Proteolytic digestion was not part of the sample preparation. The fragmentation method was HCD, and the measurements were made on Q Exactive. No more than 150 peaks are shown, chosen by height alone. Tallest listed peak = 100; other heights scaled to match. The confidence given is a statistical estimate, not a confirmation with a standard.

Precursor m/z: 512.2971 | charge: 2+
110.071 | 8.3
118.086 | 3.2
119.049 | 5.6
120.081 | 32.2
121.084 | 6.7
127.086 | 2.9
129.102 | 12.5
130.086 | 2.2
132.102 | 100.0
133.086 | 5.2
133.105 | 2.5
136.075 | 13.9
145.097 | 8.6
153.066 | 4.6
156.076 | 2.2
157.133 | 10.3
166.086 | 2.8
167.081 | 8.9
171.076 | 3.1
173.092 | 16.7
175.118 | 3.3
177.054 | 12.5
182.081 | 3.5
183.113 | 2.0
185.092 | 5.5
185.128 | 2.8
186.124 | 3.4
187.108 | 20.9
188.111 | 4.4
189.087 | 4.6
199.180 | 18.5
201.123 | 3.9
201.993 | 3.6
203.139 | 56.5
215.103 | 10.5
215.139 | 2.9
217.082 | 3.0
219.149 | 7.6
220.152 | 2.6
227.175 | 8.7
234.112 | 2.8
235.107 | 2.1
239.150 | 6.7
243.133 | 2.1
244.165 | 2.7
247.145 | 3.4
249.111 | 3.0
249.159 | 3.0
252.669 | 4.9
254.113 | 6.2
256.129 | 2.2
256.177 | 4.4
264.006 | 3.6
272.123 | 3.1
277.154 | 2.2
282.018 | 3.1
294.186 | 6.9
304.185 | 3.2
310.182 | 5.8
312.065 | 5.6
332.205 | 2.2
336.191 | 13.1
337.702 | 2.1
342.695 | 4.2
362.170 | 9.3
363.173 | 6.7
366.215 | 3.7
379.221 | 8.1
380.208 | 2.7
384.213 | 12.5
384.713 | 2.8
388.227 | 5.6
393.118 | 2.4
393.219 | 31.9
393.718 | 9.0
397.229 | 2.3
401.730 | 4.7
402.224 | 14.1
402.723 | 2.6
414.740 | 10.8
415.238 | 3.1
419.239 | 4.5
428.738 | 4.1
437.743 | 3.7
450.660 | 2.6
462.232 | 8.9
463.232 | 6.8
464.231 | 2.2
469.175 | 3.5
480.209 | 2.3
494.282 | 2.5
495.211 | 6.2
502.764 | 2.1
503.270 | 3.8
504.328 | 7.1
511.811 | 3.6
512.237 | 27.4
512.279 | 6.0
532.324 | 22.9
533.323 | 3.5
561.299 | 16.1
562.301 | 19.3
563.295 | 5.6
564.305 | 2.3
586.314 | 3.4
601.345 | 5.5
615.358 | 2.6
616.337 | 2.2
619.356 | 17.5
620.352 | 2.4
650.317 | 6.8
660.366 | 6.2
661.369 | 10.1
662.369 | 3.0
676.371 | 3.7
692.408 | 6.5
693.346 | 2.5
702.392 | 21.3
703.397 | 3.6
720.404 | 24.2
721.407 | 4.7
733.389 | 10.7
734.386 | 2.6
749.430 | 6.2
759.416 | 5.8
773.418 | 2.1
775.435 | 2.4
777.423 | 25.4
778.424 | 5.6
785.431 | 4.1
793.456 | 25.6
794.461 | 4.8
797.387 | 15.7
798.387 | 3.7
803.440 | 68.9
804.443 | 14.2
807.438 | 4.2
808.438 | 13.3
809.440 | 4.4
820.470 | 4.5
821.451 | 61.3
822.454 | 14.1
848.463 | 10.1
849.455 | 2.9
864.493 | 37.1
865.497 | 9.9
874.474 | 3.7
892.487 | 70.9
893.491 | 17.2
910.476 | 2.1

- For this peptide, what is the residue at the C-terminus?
  Leucine or isoleucine, written L/I.

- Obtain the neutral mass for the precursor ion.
  A neutral mass of 1022.580 Da follows from (m/z − 1.00728) × 2.

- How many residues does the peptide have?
  Residues: 9.

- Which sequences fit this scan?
  VRYISTTAL
Confidence: 0.99

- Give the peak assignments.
  y1 at 132.102, y2 at 203.139, y3 at 304.185, b2 at 256.177, b3 at 419.239, b4 at 532.324, b5 at 619.356, b5++ at 310.182, b6 at 720.404, b7 at 821.451, b8 at 892.487, y2-H2O at 185.128, b2-NH3 at 239.150, b5-H2O at 601.345, b6-H2O at 702.392, b7-H2O at 803.440, b7-H2O++ at 402.224, b8-H2O at 874.474, b8-H2O++ at 437.743, a4 at 504.328, a6 at 692.408, a7 at 793.456, a8 at 864.493, internal TA-CO at 145.097, internal ST-H2O at 171.076, internal TA at 173.092, internal IS-H2O at 183.113, internal ST at 189.087, internal IS at 201.123, internal YI-CO at 249.159, internal YI at 277.154, Imm-Y at 136.075, y1 M+1 at 133.105, b7-H2O++ M+1 at 402.723, b4 M+1 at 533.323, b6-H2O M+1 at 703.397, b6 M+1 at 721.407, a7 M+1 at 794.461, b7-H2O M+1 at 804.443, b7 M+1 at 822.454, a8 M+1 at 865.497, b8 M+1 at 893.491